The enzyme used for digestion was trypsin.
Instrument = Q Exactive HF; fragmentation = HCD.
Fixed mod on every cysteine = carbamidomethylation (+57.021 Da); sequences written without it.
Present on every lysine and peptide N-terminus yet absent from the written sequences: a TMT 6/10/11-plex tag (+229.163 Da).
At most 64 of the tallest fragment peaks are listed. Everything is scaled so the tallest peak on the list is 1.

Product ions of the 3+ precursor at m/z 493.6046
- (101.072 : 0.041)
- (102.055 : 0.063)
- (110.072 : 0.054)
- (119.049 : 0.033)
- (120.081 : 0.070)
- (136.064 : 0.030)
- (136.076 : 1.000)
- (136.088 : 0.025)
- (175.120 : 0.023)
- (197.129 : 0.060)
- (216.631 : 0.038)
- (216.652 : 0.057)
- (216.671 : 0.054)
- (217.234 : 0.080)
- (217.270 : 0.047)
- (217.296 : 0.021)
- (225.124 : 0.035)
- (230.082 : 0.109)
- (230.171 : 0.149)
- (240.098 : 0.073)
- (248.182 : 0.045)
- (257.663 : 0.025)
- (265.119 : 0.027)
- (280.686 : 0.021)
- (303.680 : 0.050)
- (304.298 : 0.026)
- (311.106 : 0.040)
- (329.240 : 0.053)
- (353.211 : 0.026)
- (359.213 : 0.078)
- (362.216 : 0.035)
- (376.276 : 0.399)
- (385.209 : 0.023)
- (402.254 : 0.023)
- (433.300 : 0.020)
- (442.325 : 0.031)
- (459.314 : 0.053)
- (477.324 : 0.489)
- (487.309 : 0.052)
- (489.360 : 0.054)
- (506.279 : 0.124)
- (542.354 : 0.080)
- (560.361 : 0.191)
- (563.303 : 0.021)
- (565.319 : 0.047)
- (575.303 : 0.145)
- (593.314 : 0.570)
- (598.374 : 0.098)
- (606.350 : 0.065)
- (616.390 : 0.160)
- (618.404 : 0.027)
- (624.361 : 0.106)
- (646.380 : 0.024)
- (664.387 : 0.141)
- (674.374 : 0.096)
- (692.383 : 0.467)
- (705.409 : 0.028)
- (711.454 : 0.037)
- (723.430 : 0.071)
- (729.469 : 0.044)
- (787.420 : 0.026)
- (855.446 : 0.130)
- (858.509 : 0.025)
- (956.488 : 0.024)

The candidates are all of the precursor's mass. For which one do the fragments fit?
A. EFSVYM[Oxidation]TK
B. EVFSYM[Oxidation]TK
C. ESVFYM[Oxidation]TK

A fits best.

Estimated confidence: 0.99
Peaks accounted for:
Imm-E 102.055
Imm-F 120.081
Imm-Y 136.076
intact tag 230.171
y(3)-H2O 2+ 303.680
int(YM[Oxidation]) 311.106
b(1) 359.213
y(1) 376.276
y(4)-H2O 2+ 385.209
y(2)-H2O 459.314
y(2) 477.324
b(2) 506.279
y(3)-CH4SO 560.361
a(3) 565.319
b(3)-H2O 575.303
b(3) 593.314
y(3)-H2O 606.350
y(3) 624.361
a(4) 664.387
b(4)-H2O 674.374
b(4) 692.383
y(4)-CH4SO 723.430
y(4) 787.420
b(5) 855.446
y(6)-NH3 956.488